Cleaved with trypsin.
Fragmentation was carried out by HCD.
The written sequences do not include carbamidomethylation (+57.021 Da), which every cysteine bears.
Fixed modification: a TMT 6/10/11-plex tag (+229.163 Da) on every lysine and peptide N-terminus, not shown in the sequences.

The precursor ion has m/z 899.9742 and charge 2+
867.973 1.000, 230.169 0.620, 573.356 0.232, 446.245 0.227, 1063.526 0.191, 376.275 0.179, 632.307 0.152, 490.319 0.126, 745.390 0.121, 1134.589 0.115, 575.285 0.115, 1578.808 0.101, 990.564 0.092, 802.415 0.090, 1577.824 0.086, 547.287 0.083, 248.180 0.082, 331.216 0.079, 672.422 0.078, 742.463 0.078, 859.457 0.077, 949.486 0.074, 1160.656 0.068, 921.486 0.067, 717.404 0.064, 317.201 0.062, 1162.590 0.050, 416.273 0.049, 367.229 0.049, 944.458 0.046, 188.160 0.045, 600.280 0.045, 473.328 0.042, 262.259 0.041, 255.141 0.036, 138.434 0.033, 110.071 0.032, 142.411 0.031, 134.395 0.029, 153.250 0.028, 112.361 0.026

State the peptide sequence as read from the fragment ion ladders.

The precursor, m/z 899.9742 with charge state 2+, has neutral mass 1797.934 Da.

Starting from a proton (1.007), the b series reads from the N-terminus:
b1 331.216: +330.209 = T with the terminal +229.16
b2 446.245: +115.029 = D
b3 575.285: +129.040 = E
b4 632.307: +57.022 = G
b5 745.390: +113.083 = L/I
b6 802.415: +57.025 = G
b7 949.486: +147.071 = F
b8 1063.526: +114.040 = N
b9 1162.590: +99.064 = V
Gap from the last b ion to MH+ - H2O: 618.34 = an open gap

Result: TDEGLGFNV[618.34], incomplete where a mass is shown. Mass does not tell L from I, so L stands for either.

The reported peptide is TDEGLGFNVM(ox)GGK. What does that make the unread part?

618.34: M(ox)GGK(tmt), 618.336 by calculation
Its calculated mass is 1797.934 Da, and the precursor gives 1797.934.

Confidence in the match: 99%
Interpreted peaks: 376.275 y1, 490.319 y3, 331.216 b1, 446.245 b2, 575.285 b3, 632.307 b4, 745.390 b5, 802.415 b6, 949.486 b7, 1063.526 b8, 1162.590 b9, 416.273 y2-NH3, 573.356 y4-CH4SO, 672.422 y5-CH4SO, 1160.656 y10-CH4SO, 547.287 a3, 921.486 a7, 867.973 p-CH4SO++, 230.169 tag ion